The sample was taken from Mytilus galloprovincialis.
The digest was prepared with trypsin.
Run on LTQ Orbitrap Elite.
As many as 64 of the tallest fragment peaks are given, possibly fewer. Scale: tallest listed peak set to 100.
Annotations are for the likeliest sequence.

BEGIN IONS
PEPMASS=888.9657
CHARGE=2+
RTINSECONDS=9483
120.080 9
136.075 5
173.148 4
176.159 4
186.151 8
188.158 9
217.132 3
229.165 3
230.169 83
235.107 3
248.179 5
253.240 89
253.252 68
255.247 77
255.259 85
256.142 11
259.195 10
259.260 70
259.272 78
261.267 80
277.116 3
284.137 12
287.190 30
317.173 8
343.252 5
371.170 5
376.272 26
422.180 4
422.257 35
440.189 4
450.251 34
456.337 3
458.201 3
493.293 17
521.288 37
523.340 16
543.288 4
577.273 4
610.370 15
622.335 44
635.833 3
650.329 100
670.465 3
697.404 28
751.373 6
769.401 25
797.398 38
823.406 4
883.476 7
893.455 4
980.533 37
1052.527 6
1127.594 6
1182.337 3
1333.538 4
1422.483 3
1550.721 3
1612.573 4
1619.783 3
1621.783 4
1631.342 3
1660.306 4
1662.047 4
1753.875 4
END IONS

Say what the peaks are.
376.272,y1+
523.340,y2+
610.370,y3+
697.404,y4+
883.476,y5+
980.533,y6+
1127.594,y7+
287.190,b1+
450.251,b2+
521.288,b3+
650.329,b4+
797.398,b5+
259.195,a1+
422.257,a2+
493.293,a3+
622.335,a4+
769.401,a5+
371.170,int(PWS)
458.201,int(PWSS)
120.080,immonium F
136.075,immonium Y
230.169,whole tag

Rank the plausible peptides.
{"[TMT6plex]-GYAEFPWSSFK[TMT6plex]": "almost certain, 99%"}

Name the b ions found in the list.
b1, b2, b3, b4 and b5.

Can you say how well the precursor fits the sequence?
The m/z should be 888.9717 in theory, so the error is -6.8 ppm.